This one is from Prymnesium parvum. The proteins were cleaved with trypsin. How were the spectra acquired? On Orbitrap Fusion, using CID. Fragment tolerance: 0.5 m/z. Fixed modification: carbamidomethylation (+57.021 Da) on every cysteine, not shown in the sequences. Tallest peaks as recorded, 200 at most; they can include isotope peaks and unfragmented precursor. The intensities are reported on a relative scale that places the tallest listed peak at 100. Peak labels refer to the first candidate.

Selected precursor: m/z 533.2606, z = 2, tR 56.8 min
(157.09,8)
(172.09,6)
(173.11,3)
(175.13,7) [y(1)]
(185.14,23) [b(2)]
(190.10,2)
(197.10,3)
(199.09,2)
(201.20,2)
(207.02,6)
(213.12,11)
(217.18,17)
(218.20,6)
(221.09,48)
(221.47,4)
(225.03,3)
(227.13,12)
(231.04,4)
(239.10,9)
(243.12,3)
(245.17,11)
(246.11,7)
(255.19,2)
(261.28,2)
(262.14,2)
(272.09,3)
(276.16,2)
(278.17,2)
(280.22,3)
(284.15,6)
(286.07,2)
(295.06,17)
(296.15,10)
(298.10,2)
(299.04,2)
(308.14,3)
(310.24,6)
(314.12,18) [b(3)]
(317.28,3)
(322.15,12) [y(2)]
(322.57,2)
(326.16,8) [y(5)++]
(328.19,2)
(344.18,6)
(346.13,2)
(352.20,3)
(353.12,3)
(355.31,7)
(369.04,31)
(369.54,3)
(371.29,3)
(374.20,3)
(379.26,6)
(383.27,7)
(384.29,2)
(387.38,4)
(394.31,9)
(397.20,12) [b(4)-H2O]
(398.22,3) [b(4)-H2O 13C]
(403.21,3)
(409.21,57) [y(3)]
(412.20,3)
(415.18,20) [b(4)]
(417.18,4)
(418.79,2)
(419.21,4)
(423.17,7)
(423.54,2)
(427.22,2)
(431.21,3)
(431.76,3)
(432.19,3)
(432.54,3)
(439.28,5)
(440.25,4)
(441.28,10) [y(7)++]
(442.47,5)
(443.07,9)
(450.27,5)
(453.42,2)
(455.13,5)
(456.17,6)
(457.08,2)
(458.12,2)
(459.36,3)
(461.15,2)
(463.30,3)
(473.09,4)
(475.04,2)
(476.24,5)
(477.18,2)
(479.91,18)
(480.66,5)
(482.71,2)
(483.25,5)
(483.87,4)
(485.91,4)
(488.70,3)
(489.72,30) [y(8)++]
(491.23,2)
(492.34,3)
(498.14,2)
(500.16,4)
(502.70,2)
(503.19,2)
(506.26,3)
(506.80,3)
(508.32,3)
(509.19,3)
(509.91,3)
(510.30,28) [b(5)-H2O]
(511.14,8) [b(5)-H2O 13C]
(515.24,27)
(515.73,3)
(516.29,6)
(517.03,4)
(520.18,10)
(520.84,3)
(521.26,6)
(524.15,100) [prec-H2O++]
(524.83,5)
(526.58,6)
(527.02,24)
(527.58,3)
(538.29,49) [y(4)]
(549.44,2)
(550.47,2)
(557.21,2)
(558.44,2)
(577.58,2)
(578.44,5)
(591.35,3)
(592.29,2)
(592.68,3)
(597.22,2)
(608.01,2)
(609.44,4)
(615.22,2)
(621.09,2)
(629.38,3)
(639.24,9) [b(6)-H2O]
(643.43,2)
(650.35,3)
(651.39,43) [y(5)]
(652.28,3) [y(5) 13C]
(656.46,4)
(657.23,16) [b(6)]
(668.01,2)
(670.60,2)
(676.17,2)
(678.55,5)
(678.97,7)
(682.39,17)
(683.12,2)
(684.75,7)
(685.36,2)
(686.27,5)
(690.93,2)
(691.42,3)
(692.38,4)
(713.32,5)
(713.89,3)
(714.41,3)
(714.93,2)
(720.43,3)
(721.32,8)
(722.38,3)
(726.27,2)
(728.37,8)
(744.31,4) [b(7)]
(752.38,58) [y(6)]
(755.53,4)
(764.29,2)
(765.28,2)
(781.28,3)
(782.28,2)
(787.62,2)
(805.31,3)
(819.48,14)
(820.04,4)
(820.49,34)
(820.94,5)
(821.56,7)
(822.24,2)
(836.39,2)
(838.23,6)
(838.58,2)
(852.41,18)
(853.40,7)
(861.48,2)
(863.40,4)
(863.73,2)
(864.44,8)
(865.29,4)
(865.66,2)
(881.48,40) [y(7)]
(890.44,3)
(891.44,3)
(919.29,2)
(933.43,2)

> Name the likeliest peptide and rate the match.
SPETLESFR
Confidence: almost certain, 99%